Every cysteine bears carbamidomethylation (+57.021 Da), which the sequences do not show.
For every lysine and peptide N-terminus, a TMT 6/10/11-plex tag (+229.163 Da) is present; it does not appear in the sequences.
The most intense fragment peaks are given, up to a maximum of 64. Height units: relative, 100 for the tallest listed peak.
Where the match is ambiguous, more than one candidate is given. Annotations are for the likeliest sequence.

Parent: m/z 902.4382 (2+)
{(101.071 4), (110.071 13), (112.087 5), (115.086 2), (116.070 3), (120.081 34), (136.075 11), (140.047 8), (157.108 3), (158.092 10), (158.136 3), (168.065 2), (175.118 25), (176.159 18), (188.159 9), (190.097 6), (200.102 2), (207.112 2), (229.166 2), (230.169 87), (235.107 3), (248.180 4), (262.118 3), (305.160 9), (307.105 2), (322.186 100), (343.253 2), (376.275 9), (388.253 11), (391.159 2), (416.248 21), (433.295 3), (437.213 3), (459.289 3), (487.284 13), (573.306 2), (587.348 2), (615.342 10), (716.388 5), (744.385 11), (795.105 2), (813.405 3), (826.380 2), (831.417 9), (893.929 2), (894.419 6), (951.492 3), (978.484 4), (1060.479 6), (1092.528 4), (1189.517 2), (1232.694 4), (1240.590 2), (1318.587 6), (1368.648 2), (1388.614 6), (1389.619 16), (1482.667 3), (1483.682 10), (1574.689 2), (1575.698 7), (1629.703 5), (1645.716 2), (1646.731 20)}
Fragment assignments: 322.186 y2, 230.169 cleaved tag, 120.081 imm F, 175.118 y1, 416.248 b1, 487.284 b2, 744.385 b4, 388.253 a1, 615.342 b3, 158.092 y1-NH3, 305.160 y2-NH3, 831.417 b5, 1060.479 y8, 1388.614 y11, 112.087 imm R-NH3, 716.388 a4, 978.484 b6, 101.071 imm Q, 1092.528 b7, 262.118 int. FN, 235.107 int. SF, 1482.667 b10, 813.405 b5-H2O, 437.213 y3, 459.289 a2, 157.108 y1-H2O, 391.159 int. FQD, 200.102 int. AQ, 587.348 a3, 207.112 int. SF-CO, 1189.517 y9, 826.380 y6
ID: WAQESFNFQDFR
Assignment confidence: 99%
Error: +2.2 ppm | Explained intensity: 68% | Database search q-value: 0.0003 | Taxon: Nematostella vectensis | Measured neutral mass: 1802.862 Da

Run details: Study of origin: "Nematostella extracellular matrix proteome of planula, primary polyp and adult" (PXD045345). The specimen is from Nematostella vectensis. The sample: material: decellularized mesoglea (extracellular matrix). The enzyme used for digestion was trypsin. Which instrument? Q Exactive.